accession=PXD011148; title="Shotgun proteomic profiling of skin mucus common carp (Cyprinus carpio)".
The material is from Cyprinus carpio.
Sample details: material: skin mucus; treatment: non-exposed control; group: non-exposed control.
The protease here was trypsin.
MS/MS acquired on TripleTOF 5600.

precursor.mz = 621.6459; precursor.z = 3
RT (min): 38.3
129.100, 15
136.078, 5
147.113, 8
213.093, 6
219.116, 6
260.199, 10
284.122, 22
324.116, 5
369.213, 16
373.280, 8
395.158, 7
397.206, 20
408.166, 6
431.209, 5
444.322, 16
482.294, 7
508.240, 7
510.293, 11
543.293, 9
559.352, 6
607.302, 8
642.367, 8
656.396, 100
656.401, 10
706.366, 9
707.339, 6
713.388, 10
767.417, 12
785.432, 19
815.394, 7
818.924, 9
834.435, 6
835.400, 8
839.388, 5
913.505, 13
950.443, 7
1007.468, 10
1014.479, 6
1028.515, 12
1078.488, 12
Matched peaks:
y1 147.113
y2 260.199
y3 373.280
internal-LM[Oxidation]M[Oxidation] 408.166
y4 444.322
internal-PDALI 510.293
y5 559.352
b5 607.302
b6-CH4SO 642.367
y6 656.396
b6 706.366
y7-H2O 767.417
y7 785.432
b7 835.400
y9 913.505
b8 950.443
b9 1007.468
y10 1028.515
b10 1078.488
What it could be: {"AKLM[Oxidation]M[Oxidation]VEDGAEPDALIK": "99%"}
Modifications: oxidation on M4 and oxidation on M5
Monoisotopic mass: 1861.9165 Da
Matched intensity: 60%
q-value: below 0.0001
Stretches of unproven order: A1-M5